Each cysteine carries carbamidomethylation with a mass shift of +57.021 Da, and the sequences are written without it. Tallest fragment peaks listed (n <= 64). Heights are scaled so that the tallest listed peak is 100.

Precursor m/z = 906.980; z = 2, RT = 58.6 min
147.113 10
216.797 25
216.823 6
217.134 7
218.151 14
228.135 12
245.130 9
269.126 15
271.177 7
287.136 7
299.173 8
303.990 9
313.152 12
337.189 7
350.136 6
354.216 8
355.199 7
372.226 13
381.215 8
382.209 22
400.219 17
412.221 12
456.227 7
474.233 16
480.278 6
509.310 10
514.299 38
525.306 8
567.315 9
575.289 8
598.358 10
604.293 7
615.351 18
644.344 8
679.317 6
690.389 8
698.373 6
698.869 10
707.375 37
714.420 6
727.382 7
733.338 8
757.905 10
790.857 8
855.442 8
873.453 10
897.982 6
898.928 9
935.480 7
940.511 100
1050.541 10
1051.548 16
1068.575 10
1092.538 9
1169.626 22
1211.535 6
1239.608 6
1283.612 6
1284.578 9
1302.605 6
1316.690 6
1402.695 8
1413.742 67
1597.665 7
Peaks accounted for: y_1 +K at 147.113 | y_2 +A at 218.151 | y_5 +PAQ at 514.299 | y_6 +T at 615.351 | y_7 +V at 714.420 | y_9 +PE at 940.511 | y_10 +Q at 1068.575 | y_11 +T at 1169.626 | y_12 +F at 1316.690 | y_13 +P at 1413.742 | y_13(2+) at 707.375 | y_14(2+) +T at 757.905 | b_3 +LGG at 228.135 | b_4 +A at 299.173 | b_5 +T at 400.219 | b_7 +PF at 644.344 | b_9 +TQ at 873.453 | y_10-NH3 at 1051.548 | y_13-H2O(2+) at 698.373 | y_13-NH3(2+) at 698.869 | b_5-H2O at 382.209 | b_8-H2O at 727.382 | b_9-H2O at 855.442 | a_4 at 271.177 | a_5 at 372.226 | precursor-H2O(2+) at 897.982 | int(PF-CO) at 217.134 | int(PF) at 245.130 | int(GGAT) at 287.136 | int(PFTQ) at 474.233
Call: LGGATPFTQPEVTPAQAK (0.99)
PTMs: none; From protein: AP2-associated protein kinase 1 (AAK1, H2XJE8); Organism: Bos taurus; Precursor neutral mass: 1811.945 Da

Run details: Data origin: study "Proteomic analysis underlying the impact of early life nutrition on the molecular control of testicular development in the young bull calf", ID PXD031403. The material is from Bos taurus. The sample: material: testes parenchyma. Protein cleavage by trypsin. Acquired on Q Exactive with HCD.